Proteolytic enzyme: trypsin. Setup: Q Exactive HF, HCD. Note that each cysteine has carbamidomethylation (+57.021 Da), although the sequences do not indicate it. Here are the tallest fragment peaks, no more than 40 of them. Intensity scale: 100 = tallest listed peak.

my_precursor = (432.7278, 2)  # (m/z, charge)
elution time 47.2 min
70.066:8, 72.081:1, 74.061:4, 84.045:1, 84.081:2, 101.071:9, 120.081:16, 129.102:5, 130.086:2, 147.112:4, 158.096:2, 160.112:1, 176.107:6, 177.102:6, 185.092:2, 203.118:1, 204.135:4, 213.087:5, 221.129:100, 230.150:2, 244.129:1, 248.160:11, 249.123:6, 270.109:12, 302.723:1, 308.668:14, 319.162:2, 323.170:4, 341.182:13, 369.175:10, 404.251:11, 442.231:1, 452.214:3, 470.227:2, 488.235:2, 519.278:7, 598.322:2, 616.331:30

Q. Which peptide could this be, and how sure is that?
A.
1) TFPDGVTK: 0.99

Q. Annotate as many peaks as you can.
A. 70.066 P immonium, 72.081 V immonium, 74.061 a1, 84.081 K-NH3 immonium, 120.081 F immonium, 129.102 y1-H2O, 130.086 y1-NH3, 147.112 y1, 185.092 internal PD-CO, 213.087 internal PD, 221.129 a2, 230.150 y2-H2O, 248.160 y2, 249.123 b2, 270.109 internal PDG, 308.668 y6^2, 369.175 internal PDGV, 404.251 y4, 470.227 internal PDGVT, 519.278 y5, 598.322 y6-H2O, 616.331 y6

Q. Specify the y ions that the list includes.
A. y1, y2, y4, y5 and y6.

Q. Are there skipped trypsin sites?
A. No missed cleavages.

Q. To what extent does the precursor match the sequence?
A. With a calculated m/z of 432.7267, the error comes to +2.5 ppm.